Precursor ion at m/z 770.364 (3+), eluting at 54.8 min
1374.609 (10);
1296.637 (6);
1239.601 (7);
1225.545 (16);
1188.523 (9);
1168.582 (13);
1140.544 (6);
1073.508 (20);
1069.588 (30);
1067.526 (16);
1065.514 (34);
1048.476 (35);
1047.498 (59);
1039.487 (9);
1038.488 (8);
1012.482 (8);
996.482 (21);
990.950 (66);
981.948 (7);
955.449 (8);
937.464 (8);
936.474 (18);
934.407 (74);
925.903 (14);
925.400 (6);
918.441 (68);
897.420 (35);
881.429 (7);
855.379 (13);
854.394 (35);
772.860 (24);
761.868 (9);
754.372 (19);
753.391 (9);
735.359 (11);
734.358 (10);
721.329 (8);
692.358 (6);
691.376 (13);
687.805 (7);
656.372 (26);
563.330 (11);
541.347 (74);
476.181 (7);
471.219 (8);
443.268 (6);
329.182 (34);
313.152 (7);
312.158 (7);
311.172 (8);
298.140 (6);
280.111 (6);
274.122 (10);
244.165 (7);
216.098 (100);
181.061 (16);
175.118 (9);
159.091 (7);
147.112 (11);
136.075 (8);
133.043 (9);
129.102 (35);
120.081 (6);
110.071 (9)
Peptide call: SQLLC(+57.02)YGLWDHEEDRYPK
Confidence: 0.99
Chemical formula: C103H149N27O32S
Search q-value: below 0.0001
Measured neutral mass: 2308.070 Da
Fragment assignments:
mz,ion
110.071,imm. H
129.102,y(1)-H2O
133.043,imm. C(cam)
136.075,imm. Y
147.112,y(1)
159.091,imm. W
216.098,b(2)
244.165,y(2)
274.122,internal LC(+57.02)
311.172,b(3)-H2O
312.158,b(3)-NH3
329.182,b(3)
563.330,y(4)
687.805,y(10)++
772.860,y(12)++
854.394,y(13)++
918.441,b(8)-NH3
925.400,y(14)-H2O++
925.903,y(14)-NH3++
934.407,y(14)++
981.948,y(15)-H2O++
990.950,y(15)++
1038.488,y(16)-H2O++
1047.498,y(16)++
1073.508,y(8)
1188.523,y(9)
1374.609,y(10)

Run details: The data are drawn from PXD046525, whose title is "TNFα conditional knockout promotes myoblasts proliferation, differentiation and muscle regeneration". The origin of the sample is Mus musculus. Conditions of this sample: material: primary myoblasts; genotype: floxed control (Tnf flox); time: 2 days differentiation; extract: cytoplasmic protein fraction. Digestion: trypsin. Fragmentation was carried out by HCD, with Orbitrap Exploris 480 as the instrument.